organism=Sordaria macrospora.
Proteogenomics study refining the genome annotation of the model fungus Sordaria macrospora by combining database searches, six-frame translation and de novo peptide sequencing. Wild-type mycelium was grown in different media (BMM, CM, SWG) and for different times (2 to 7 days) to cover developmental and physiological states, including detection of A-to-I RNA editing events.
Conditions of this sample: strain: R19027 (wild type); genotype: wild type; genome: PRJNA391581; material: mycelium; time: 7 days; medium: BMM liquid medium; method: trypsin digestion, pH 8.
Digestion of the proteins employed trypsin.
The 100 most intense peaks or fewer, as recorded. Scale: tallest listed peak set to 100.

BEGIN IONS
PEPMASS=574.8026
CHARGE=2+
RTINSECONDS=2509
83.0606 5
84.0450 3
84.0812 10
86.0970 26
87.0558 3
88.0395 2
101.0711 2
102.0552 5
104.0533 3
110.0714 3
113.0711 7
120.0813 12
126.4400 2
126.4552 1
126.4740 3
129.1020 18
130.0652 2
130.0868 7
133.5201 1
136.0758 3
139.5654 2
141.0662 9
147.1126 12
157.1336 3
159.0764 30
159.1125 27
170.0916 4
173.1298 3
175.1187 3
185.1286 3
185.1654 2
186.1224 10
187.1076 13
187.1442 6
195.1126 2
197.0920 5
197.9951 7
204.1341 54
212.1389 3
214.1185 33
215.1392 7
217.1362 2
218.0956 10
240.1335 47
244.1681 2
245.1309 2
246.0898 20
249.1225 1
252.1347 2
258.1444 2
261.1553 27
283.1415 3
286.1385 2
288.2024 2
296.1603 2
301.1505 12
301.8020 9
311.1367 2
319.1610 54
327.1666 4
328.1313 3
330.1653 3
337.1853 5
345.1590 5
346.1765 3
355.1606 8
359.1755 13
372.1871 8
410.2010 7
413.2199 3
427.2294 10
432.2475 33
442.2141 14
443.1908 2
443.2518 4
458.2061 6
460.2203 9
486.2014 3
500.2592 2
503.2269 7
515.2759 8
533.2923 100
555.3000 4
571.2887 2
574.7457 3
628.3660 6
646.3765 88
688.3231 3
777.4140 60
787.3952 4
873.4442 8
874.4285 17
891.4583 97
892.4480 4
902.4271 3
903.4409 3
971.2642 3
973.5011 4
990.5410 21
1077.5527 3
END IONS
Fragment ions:
| m/z | ion |
|---|---|
| 147.1126 | y1 +K |
| 204.1341 | y2 +G |
| 319.1610 | y3 +D |
| 432.2475 | y4 +I |
| 533.2923 | y5 +T |
| 646.3765 | y6 +L |
| 777.4140 | y7 +M |
| 891.4583 | y8 +N |
| 1077.5527 | y10 +SV |
| 159.0764 | b2 +AS |
| 258.1444 | b3 +V |
| 372.1871 | b4 +N |
| 503.2269 | b5 +M |
| 129.1020 | y1-H2O |
| 130.0868 | y1-NH3 |
| 186.1224 | y2-H2O |
| 187.1076 | y2-NH3 |
| 301.1505 | y3-H2O |
| 628.3660 | y6-H2O |
| 873.4442 | y8-H2O |
| 874.4285 | y8-NH3 |
| 973.5011 | y9-NH3 |
| 141.0662 | b2-H2O |
| 240.1335 | b3-H2O |
| 355.1606 | b4-NH3 |
| 486.2014 | b5-NH3 |
| 187.1442 | int LT-CO |
| 214.1185 | int VN |
| 215.1392 | int LT |
| 217.1362 | int ML-CO |
| 218.0956 | int NM-CO |
| 245.1309 | int ML |
| 246.0898 | int NM |
| 286.1385 | int IDG |
| 330.1653 | int TID |
| 345.1590 | int VNM |
| 346.1765 | int MLT |
| 359.1755 | int NML |
| 443.2518 | int LTID |
| 460.2203 | int NMLT |
| 84.0812 | imm. K-NH3 |
| 86.0970 | imm. L/I |
| 87.0558 | imm. N |
| 88.0395 | imm. D |
| 104.0533 | imm. M |
Sequence: ASVNMLTIDGK (99%)
Chemical formula: C48H85N13O17S
Calculated monoisotopic mass: 1147.5907 Da
Mass error: -0.1 ppm
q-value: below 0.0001
Protein match: Rhamnogalacturonase A/B/Epimerase-like pectate lyase domain-containing protein (SMACR_09511, A0A8S8ZC93)
Organism: Sordaria macrospora
Order not shown by the fragments: none